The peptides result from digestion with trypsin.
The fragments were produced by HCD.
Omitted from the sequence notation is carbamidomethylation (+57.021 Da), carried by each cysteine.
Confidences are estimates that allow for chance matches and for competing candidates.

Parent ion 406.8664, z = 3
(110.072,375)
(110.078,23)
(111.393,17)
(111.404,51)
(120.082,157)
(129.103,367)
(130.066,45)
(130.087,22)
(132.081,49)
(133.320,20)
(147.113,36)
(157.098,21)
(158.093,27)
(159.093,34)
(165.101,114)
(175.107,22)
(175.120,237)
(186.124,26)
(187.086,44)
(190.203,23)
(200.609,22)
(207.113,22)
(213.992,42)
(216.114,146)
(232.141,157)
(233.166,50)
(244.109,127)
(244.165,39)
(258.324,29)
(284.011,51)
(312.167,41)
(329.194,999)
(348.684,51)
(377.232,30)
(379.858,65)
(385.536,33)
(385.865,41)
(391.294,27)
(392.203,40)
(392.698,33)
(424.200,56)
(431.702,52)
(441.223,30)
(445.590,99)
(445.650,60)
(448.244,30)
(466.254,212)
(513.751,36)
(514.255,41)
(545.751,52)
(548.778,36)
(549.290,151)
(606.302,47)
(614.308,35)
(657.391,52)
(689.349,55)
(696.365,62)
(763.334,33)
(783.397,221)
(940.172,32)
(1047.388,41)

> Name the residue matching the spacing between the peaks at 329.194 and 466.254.
The interval measures 137.060 and matches histidine (H), residue mass 137.059.

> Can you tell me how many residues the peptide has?
It contains 10 residues.

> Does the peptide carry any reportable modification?
Yes, list oxidation on M6.

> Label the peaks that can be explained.
175.12: y1 +R | 232.14: y2 +G | 329.19: y3 +P | 165.10: y3^2 | 466.25: y4 +H | 424.20: y7^2 +SFM(ox) | 545.75: y9^2 +GW | 186.12: b2 +KG | 606.30: b5 +WSF | 158.09: y1-17 | 312.17: y3-17 | 448.24: y4-18 | 549.29: y5-64 | 783.40: y7-64 | 392.20: y7-64^2 | 513.75: y9-64^2 | 441.22: b4-18 | 385.54: p-64^3 | 216.11: GW-28 internal | 244.11: GW internal | 110.07: imm. H | 120.08: imm. F | 159.09: imm. W | 514.26: y9-64^2 iso1

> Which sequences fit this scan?
KGWSFM(ox)HPGR (firm)

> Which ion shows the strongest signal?
What appears at m/z 329.194 is y3, namely the last 3 residues (PGR), charge 1+.

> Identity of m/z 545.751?
m/z 545.751 represents y9^2, namely the last 9 residues (GWSFMHPGR), charge 2+.